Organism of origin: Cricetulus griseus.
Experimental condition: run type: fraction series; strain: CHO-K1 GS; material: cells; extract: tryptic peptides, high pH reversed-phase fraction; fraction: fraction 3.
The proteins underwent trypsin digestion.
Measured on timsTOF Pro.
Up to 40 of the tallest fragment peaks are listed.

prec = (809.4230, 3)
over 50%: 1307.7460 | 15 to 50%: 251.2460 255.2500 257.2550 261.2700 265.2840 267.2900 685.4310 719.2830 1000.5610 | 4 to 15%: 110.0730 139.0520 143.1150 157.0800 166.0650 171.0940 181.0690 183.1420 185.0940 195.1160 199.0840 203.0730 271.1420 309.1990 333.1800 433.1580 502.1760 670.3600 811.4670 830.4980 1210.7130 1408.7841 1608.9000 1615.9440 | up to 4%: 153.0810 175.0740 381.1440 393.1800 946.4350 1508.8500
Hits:
1. [+42.0106]-SSDTSQAVVTTPPLPSMPHK[+304.2071], 90%
Modifications: acetylation on the N-terminus and a TMTpro tag on K20; Theoretical neutral mass: 2425.2484 Da; Precursor mass error: -0.5 ppm; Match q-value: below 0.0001; Protein match: Adducin 3 (LOC100754769, A0A8C2M9D6); Protein positions: 2-21; Protein's organism: Cricetulus griseus; Order taken from the database: S1-T4, S5-A7, V9-T10, P13-L14, P15-M17, P18-K20
Labelled peaks: 685.43 [y3+ +PHK[+304.2071]], 1000.56 [y6+ +PSM], 1210.71 [y8+ +PL], 1307.75 [y9+ +P], 1408.78 [y10+ +T], 1608.90 [y12+ +VT], 433.16 [b4+], 719.28 [b7+ +SQA], 502.18 [b5-H2O+], 110.07 [imm H]